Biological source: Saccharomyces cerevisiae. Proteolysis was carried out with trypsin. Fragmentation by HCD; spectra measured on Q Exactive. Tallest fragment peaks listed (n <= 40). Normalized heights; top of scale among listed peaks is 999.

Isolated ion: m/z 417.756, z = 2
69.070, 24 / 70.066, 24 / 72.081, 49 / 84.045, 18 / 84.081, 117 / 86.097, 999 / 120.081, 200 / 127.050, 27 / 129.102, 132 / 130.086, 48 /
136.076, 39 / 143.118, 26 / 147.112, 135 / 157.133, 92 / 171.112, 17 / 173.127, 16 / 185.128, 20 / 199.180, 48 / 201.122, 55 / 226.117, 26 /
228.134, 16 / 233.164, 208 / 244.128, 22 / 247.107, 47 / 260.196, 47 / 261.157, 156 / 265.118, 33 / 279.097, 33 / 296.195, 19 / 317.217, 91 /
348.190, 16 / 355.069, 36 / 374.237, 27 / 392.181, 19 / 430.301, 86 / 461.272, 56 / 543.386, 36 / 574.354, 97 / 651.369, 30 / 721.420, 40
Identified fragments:
y1 +K 147.112
y6 721.420
b2 +IF 261.157
b3 +L 374.237
b4 +S 461.272
b5 +L 574.354
y1-H2O 129.102
y1-NH3 130.086
y2-NH3 244.128
a2 233.164
LS-CO internal 173.127
LS internal 201.122
LN internal 228.134
FLS internal 348.190
Imm-K-NH3 84.081
Imm-L/I 86.097
Imm-F 120.081
Leading candidate: IFLSLNK [99%]
Chemical formula: C40H67N9O10; Matched intensity: 72%; Bonds covered: 6 of 6; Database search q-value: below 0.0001; Source protein: Guanine nucleotide-binding protein alpha-1 subunit (GPA1, P08539); Protein's organism: Saccharomyces cerevisiae; Residues the ladder does not order: none